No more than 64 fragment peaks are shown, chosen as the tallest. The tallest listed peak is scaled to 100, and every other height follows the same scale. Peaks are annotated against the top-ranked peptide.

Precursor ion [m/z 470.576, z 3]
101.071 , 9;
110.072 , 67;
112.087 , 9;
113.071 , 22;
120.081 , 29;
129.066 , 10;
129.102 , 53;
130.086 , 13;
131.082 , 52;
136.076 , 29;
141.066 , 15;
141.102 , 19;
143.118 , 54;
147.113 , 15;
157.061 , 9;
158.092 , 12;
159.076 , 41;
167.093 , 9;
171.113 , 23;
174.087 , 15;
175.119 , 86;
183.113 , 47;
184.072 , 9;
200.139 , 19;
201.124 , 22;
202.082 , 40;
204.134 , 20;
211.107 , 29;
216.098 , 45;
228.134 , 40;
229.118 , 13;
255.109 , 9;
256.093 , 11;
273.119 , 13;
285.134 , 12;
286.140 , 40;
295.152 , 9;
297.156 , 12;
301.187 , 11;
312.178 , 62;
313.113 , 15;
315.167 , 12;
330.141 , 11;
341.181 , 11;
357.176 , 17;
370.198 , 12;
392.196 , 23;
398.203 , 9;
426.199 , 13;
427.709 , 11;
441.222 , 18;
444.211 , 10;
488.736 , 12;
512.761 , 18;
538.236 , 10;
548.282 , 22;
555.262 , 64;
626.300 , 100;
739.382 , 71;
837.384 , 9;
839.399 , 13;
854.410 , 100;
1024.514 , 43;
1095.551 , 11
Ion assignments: y(1) (175.12), y(2) (312.18), y(3) (441.22), y(4) (555.26), y(5) (626.30), y(6) (739.38), y(6) 2+ (370.20), y(7) (854.41), y(7) 2+ (427.71), y(9) (1024.51), y(9) 2+ (512.76), y(10) (1095.55), y(10) 2+ (548.28), b(2) (228.13), b(3) (315.17), y(1)-NH3 (158.09), y(2)-NH3 (295.15), y(4)-NH3 (538.24), y(7)-NH3 (837.38), b(2)-NH3 (211.11), b(3)-H2O (297.16), b(5)-NH3 (426.20), a(2) (200.14), int. AG-CO (101.07), int. AG (129.07), int. SA-CO (131.08), int. SA-H2O (141.07), int. GL-CO (143.12), int. SA (159.08), int. GL (171.11), int. NS-CO (174.09), int. NS-H2O (184.07), int. LD-CO (201.12), int. NS (202.08), int. SAG (216.10), int. LD (229.12), int. NSA-H2O (255.11), int. NSA (273.12), int. GLD (286.14), int. NSAG (330.14), int. AGLD (357.18), immonium H (110.07), immonium R-NH3 (112.09)
Interpretation: INSAGLDLANEHR, probability 0.99
Elemental formula: C58H96N20O21; Explained intensity: 77%; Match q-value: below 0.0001; Neutral mass: 1408.706 Da; Residues whose order the peaks leave open: I1-N2, G5-L6

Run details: Sample from Salmonella enterica subsp. enterica serovar Cerro. Conditions of this sample: strain: Cerro 87; material: cell lysate pull-down; medium: LB; treatment: PT-modified DNA probe B12 pull-down. The proteins were cleaved with trypsin. The data come from Q Exactive.